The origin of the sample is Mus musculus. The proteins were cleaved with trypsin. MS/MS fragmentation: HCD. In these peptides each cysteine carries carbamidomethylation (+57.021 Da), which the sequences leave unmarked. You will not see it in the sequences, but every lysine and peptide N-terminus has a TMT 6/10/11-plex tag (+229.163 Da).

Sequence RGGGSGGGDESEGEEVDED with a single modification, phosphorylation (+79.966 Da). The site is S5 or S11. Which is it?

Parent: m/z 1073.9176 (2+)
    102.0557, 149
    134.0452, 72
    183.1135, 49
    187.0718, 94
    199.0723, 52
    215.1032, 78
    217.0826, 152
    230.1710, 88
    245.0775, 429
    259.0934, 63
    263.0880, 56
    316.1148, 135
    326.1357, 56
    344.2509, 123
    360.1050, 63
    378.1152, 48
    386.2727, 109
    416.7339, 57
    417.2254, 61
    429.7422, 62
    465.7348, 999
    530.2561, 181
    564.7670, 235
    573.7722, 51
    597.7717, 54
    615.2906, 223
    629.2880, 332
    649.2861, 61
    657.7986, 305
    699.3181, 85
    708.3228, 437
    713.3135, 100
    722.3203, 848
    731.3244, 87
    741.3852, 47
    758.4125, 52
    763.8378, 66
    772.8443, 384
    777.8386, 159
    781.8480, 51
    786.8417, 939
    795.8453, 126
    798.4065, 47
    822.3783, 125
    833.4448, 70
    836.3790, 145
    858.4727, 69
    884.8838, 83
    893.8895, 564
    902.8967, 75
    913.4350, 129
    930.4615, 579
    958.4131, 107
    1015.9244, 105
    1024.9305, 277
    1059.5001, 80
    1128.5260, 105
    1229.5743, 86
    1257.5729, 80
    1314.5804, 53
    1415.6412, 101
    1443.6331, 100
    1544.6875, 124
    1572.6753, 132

Take b9 2+ at 465.7348, b10 2+ at 530.2561 and b9 at 930.4615: this evidence fits S11 and not S5. Localized to S11: RGGGSGGGDES[+79.9663]EGEEVDED.

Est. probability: 0.99
Peak assignments:
- b9 2+, 465.7348
- b15-H3PO4 2+, 786.8417
- b14-H3PO4 2+, 722.3203
- b9, 930.4615
- b17-H3PO4 2+, 893.8895
- y2-H2O, 245.0775
- b12-H3PO4 2+, 629.2880
- b13-H3PO4 2+, 657.7986
- p-H3PO4 2+, 1024.9305
- b11-H3PO4 2+, 564.7670
- b10 2+, 530.2561
- imm E, 102.0557
- b16-H3PO4 2+, 836.3790
- internal EGE, 316.1148
- b15-H3PO4, 1572.6753
- b9-NH3, 913.4350
- b1, 386.2727
- b18-H3PO4 2+, 958.4131
- b11-H3PO4, 1128.5260
- b14-H3PO4, 1443.6331
- internal EG, 187.0718
- tag ion, 230.1710
- b10, 1059.5001
- b12-H3PO4, 1257.5729
- internal VD, 215.1032
- y1, 134.0452
- y3-H2O, 360.1050
- internal EE, 259.0934
- y2, 263.0880
- b13-H3PO4, 1314.5804
- b7, 758.4125
- y3, 378.1152
- b8-NH3, 798.4065
- b7-NH3, 741.3852